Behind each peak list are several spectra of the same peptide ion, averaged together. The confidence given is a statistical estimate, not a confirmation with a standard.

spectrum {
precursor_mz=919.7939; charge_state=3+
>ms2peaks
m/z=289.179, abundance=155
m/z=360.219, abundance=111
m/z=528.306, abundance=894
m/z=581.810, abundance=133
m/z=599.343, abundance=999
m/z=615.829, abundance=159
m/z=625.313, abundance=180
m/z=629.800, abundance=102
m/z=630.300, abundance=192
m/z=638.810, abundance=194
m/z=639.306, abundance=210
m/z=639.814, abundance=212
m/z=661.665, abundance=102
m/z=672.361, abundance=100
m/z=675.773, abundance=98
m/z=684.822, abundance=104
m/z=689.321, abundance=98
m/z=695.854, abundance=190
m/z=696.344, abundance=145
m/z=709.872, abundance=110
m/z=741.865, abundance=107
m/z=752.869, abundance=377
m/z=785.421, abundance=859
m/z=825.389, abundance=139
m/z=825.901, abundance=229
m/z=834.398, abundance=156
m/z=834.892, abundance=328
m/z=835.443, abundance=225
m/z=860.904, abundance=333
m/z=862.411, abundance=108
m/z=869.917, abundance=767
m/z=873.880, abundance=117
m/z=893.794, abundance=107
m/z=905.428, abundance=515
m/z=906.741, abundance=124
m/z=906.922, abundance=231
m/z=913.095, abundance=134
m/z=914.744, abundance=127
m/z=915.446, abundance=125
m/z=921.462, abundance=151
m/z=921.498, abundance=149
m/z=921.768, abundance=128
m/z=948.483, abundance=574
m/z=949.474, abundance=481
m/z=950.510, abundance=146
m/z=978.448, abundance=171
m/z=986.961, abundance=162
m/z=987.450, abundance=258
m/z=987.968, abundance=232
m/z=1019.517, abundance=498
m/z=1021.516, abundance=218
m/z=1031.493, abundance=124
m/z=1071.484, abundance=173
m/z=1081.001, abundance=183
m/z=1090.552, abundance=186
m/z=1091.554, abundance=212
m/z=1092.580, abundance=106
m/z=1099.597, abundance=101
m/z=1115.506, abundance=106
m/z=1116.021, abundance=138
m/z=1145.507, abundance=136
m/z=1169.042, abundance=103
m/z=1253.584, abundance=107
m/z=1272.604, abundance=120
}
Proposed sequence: EPGPERPDWVLIDYAAYWAPAAAAK (prob. 90%)
Calculated mass: 2756.3599 Da
Share of listed intensity explained: 68%
Cleavages seen: 11 of 24
Residues the ladder does not order: E1-L11, P20-A21, A23-K25
Annotated peaks: 289.179 is y3, 360.219 is y4, 528.306 is y6, 599.343 is y7, 629.800 is b11-H2O(2+), 630.300 is b11-NH3(2+), 638.810 is b11(2+), 639.306 is b11(2+)+i, 639.814 is b11(2+)+2i, 684.822 is y13(2+), 752.869 is b13(2+), 785.421 is y8, 825.389 is b14-H2O(2+), 825.901 is b14-H2O(2+)+i, 834.398 is b14(2+), 860.904 is b15-H2O(2+), 869.917 is b15(2+), 905.428 is b16(2+), 948.483 is y9, 949.474 is y9+i, 978.448 is b17-NH3(2+), 986.961 is b17(2+), 987.450 is b17(2+)+i, 987.968 is b17(2+)+2i, 1019.517 is y10, 1071.484 is b18-NH3(2+), 1090.552 is y11, 1091.554 is y11+i, 1115.506 is b19(2+), 1116.021 is b19(2+)+i, 1145.507 is b10-H2O

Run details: This sample is of Zea mays origin. The spectra were recorded with CID fragmentation.